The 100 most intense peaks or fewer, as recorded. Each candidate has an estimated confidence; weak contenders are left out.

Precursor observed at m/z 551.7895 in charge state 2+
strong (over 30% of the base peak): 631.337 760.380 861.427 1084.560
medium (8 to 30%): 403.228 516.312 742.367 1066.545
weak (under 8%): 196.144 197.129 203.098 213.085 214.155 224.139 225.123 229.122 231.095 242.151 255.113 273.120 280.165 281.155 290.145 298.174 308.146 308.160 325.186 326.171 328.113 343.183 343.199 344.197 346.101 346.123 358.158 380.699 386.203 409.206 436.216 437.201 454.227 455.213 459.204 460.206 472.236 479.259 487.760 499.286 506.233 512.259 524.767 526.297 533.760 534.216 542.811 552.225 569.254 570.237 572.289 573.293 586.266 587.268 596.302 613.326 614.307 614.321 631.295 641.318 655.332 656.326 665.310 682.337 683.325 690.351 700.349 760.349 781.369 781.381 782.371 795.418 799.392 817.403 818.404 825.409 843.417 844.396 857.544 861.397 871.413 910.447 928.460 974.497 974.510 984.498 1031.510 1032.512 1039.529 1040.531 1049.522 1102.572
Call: QLTEDLLDR (confidence 99%)
Mods: none; Elemental formula: C46H79N13O18; Calculated monoisotopic mass: 1101.5666 Da; Error: -2.0 ppm; Share of listed intensity explained: 64%; Cleavages seen: 8 of 8; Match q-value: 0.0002; Source protein: Chaperone protein DnaK (dnaK, B2UKV6); Position in protein: 304-312; Taxon: Akkermansia muciniphila; Measured neutral mass: 1101.564 Da; Termini: one end was not made by the enzyme; Stretches of unproven order: none
Peaks accounted for:
  213.085 internal TE-H2O
  214.155 a2+
  224.139 b2-H2O+
  225.123 b2-NH3+
  231.095 internal TE
  242.151 b2+
  273.120 y2-NH3+
  290.145 y2+
  325.186 b3-H2O+
  326.171 b3-NH3+
  328.113 internal TED-H2O
  343.199 b3+
  346.123 internal TED
  358.158 internal EDL
  386.203 y3-NH3+
  403.228 y3+
  454.227 b4-H2O+
  455.213 b4-NH3+
  459.204 internal LTED
  460.206 internal LTED isotope
  472.236 b4+
  487.760 y8++
  499.286 y4-NH3+
  516.312 y4+
  569.254 b5-H2O+
  570.237 b5-NH3+
  613.326 y5-H2O+
  614.307 y5-NH3+
  631.337 y5+
  682.337 b6-H2O+
  683.325 b6-NH3+
  700.349 b6+
  742.367 y6-H2O+
  760.380 y6+
  795.418 b7-H2O+
  843.417 y7-H2O+
  844.396 y7-NH3+
  861.427 y7+
  910.447 b8-H2O+
  928.460 b8+
  974.510 y8+
  1102.572 precursor+

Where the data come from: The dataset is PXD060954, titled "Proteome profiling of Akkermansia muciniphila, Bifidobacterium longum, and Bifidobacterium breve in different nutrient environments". This sample is of Akkermansia muciniphila ATCC BAA-835 origin. Experimental condition: strain: ATCC BAA-835; treatment: monoculture; medium: BHI base medium; material: cell pellet; time: 24 h. Enzymatic digestion was performed using trypsin. Mass spectrometer: timsTOF Pro.